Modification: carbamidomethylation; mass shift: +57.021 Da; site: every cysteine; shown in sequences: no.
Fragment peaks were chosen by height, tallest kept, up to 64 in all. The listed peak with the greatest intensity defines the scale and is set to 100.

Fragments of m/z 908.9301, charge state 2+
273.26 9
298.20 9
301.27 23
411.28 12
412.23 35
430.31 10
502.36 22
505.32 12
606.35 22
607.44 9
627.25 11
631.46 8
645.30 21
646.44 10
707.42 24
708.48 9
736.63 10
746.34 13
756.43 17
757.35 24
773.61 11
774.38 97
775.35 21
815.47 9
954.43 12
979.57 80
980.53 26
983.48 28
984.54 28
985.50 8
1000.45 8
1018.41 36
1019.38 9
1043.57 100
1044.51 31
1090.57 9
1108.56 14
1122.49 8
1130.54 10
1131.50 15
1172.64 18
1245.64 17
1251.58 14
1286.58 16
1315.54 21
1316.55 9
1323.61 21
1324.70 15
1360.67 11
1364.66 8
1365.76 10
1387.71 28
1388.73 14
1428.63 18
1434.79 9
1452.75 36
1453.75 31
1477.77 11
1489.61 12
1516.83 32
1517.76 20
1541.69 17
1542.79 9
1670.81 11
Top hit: HYETNEPM[Oxidation]PAELIEK
Estimated probability: 99%
Elemental formula: C79H121N19O28S; Theoretical neutral mass: 1815.8349 Da; Precursor mass error: +5.9 ppm; Share of listed intensity explained: 56%; Taxon: Bdellovibrio bacteriovorus; Precursor neutral mass: 1815.846 Da; Residues the ladder does not order: H1-Y2, P7-M8, P9-A10
Peak identities:
273.26,a2
301.27,b2
412.23,b3-H2O
430.31,b3
502.36,y4
627.25,b5-H2O
631.46,y5
645.30,b5
646.44,b5 iso1
746.34,a6
756.43,b6-H2O
757.35,b6-NH3
774.38,b6
775.35,b6 iso1
1000.45,b8-H2O
1018.41,b8
1019.38,b8 iso1
1043.57,y9
1044.51,y9 iso1
1172.64,y10
1286.58,y11
1315.54,b11
1316.55,b11 iso1
1387.71,y12
1388.73,y12 iso1
1428.63,b12
1516.83,y13
1517.76,y13 iso1
1541.69,b13
1542.79,b13 iso1
1670.81,b14

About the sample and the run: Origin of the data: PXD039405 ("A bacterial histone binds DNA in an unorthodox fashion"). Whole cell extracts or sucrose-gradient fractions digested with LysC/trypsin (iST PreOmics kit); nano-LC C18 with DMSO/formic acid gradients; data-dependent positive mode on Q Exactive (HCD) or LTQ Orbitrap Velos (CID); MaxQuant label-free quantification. Sample conditions: organism: Bdellovibrio bacteriovorus; material: cells; extract: sucrose gradient top fraction (soluble cytosolic proteins); method: LTQ Orbitrap Velos, CID, 120 min stepped gradient. Protease used: trypsin. These are CID spectra. Expect fragment mass errors of up to 0.5 m/z.